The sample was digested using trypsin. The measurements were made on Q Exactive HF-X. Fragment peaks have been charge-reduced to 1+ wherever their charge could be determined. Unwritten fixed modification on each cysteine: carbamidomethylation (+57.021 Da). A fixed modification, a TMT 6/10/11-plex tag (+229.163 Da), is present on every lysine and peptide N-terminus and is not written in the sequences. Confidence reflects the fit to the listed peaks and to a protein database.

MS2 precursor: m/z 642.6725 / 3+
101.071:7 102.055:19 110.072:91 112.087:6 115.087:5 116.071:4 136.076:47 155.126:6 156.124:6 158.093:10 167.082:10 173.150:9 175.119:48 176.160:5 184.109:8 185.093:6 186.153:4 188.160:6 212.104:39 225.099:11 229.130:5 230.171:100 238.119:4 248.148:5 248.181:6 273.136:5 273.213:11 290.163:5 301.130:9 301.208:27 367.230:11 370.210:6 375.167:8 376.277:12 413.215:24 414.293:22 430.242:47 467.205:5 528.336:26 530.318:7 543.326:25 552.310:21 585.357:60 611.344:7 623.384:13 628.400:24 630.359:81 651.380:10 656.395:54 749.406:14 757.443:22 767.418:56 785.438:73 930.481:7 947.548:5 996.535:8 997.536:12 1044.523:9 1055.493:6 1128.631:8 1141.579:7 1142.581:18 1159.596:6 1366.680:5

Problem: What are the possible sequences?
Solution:
* ALNGAEPNYHSLPSAR: 0.99

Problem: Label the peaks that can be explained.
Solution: 175.119: y1 +R; 430.242: y4 +PSA; 543.326: y5 +L; 630.359: y6 +S; 767.418: y7 +H; 930.481: y8 +Y; 1044.523: y9 +N; 1141.579: y10 +P; 301.208: b1 +A; 414.293: b2 +L; 528.336: b3 +N; 585.357: b4 +G; 656.395: b5 +A; 785.438: b6 +E; 996.535: b8 +PN; 1159.596: b9 +Y; 158.093: y1-17; 229.130: y2-17; 413.215: y4-17; 749.406: y7-18; 1142.581: b9-17; 273.213: a1; 628.400: a5; 757.443: a6; 167.082: int(PS-18); 184.109: int(PN-28); 185.093: int(PS); 212.104: int(PN); 225.099: int(HS); 273.136: int(YH-28); 301.130: int(YH); 375.167: int(PNY); 102.055: E immonium; 110.072: H immonium; 112.087: R-17 immonium; 136.076: Y immonium; 230.171: tag ion

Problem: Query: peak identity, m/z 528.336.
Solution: The annotation at m/z 528.336 is b3, which stands for the first 3 residues (ALN), charge 1+.

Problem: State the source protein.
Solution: Ragulator complex protein LAMTOR1 (LAMTOR1, Q6IAA8), residues 32 to 47.